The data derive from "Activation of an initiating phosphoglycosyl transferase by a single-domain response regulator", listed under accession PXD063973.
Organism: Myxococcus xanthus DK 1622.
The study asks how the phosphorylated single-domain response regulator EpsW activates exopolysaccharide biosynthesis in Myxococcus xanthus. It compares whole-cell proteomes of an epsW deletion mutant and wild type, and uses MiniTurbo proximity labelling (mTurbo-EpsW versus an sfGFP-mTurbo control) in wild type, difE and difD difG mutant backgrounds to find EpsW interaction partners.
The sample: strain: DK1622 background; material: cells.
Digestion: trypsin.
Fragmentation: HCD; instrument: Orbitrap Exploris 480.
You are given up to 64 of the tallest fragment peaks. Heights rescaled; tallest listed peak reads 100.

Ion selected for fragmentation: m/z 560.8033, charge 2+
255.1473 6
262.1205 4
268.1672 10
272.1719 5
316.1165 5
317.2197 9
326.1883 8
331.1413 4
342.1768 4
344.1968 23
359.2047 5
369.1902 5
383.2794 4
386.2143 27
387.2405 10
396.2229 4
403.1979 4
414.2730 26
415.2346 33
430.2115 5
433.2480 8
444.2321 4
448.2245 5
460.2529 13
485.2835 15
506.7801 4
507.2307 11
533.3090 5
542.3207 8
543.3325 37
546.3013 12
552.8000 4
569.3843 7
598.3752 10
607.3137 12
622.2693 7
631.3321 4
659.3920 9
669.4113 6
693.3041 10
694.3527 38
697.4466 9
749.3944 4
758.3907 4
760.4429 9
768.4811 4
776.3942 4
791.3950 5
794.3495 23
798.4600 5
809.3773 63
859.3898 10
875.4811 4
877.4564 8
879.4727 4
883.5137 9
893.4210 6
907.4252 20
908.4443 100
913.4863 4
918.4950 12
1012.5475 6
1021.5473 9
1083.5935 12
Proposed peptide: VLVDSFTSPR [almost certain, 99%]
PTMs: none
Calculated mass: 1119.5924 Da
Precursor error: -0.3 ppm
Intensity explained: 33%
From protein: Serine/threonine protein kinase (MXAN_3710, Q1D627)
Location: 708-717
Observed mass: 1119.592 Da
Peak assignments: 255.1473: y2-NH3, 272.1719: y2, 342.1768: y3-NH3, 359.2047: y3, 460.2529: y4, 607.3137: y5, 694.3527: y6, 809.3773: y7, 908.4443: y8, 1021.5473: y9